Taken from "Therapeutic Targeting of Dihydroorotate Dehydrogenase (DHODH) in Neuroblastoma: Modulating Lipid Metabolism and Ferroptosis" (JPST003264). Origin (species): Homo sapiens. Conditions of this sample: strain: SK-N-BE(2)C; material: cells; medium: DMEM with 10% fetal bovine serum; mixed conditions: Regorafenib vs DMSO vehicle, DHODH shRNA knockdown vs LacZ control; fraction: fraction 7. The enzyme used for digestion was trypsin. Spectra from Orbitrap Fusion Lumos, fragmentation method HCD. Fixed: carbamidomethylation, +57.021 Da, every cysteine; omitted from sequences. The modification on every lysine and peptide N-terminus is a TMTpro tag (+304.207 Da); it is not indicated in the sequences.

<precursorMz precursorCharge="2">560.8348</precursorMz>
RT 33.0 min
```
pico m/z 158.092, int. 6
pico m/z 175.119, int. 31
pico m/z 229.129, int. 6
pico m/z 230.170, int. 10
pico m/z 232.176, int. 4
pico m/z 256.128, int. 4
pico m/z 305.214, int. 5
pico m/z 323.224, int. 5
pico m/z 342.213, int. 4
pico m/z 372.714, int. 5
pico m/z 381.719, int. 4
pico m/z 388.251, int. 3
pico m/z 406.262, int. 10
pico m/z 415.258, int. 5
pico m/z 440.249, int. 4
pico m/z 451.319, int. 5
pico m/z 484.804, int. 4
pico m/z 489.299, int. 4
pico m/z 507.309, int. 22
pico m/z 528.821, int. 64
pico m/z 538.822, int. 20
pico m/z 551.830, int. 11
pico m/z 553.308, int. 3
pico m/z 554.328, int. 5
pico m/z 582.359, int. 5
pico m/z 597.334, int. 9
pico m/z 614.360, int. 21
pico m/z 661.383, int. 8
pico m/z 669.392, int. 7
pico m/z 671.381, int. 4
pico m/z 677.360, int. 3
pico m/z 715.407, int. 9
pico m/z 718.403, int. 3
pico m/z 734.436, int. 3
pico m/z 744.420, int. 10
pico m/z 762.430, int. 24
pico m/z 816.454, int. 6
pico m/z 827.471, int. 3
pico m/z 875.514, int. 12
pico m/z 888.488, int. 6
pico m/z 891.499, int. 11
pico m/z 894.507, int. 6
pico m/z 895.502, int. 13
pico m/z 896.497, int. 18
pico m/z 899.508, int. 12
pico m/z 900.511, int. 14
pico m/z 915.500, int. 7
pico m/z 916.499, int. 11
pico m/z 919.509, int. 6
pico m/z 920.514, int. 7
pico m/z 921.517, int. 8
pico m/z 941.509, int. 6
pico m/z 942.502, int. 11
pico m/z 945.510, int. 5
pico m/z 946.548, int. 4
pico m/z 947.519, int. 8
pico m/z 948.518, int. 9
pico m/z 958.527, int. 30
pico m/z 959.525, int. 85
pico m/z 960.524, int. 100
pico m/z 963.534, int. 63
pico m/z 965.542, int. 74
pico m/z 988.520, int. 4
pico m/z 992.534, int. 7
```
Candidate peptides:
#1 TTPGTLAR	secure
Modifications: only the fixed ones
Molecular formula: C42[13C]7H86N12[15N]2O15
Calculated monoisotopic mass: 1119.6573 Da
Intensity explained: 23%
Cleavages seen: 6 of 7
Source protein: Cleavage and polyadenylation specificity factor subunit 2 (CPSF2, Q9P2I0)
Position in protein: 359-366
Protein's organism: Homo sapiens
Measured neutral mass: 1119.655 Da
Fragment annotation:
| m/z | ion |
|---|---|
| 175.119 | y1 |
| 614.360 | y6 |
| 715.407 | y7 |
| 406.262 | b1 |
| 507.309 | b2 |
| 661.383 | b4 |
| 762.430 | b5 |
| 875.514 | b6 |
| 946.548 | b7 |
| 158.092 | y1-NH3 |
| 229.129 | y2-NH3 |
| 342.213 | y3-NH3 |
| 597.334 | y6-NH3 |
| 489.299 | b2-H2O |
| 744.420 | b5-H2O |
| 734.436 | a5 |
| 551.830 | precursor-H2O²⁺ |
| 256.128 | internal-TPG |
| 440.249 | internal-PGTLA |
| 305.214 | tag ion |